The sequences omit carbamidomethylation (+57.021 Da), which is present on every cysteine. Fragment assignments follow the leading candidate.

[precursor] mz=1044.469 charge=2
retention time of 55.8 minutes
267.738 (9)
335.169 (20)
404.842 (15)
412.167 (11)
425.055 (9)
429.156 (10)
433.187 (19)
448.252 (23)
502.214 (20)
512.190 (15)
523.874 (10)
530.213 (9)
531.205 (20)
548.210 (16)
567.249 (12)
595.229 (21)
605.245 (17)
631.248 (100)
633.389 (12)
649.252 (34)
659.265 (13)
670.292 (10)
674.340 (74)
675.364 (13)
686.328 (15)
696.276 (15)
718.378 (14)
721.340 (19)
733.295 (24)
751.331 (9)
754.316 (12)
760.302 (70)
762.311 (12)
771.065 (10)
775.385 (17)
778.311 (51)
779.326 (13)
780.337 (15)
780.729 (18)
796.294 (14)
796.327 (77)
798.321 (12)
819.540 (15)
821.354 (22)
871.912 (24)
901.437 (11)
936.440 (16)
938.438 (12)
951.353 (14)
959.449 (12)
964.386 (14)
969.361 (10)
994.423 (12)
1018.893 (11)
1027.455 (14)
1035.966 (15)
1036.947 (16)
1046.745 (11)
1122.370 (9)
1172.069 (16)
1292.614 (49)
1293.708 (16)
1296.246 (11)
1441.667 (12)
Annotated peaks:
335.169,y3
448.252,y4
674.340,y6
775.385,y7
1292.614,y12
871.912,y16^2+
936.440,y17^2+
548.210,b5
649.252,b6
796.327,b7
994.423,b9
429.156,b4-H2O
530.213,b5-H2O
631.248,b6-H2O
778.311,b7-H2O
1035.966,prec-NH3^2+
433.187,int. ETTT
Proposed sequence: SEETTTFPTGDFTPEIGMK
Confidence: strong
Calculated mass: 2086.9405 Da
Explained intensity: 45%
Bonds covered: 10 of 18
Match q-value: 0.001
Observed mass: 2086.923 Da

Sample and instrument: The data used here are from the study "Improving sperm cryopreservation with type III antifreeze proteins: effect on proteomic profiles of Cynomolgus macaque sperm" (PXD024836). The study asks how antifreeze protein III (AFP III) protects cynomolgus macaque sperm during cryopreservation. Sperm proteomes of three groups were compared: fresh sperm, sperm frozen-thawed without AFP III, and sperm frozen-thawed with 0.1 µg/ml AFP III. Experimental condition: organism: Macaca fascicularis; material: sperm. The peptides come from proteins digested with trypsin. Measurements were performed with timsTOF Pro as the instrument.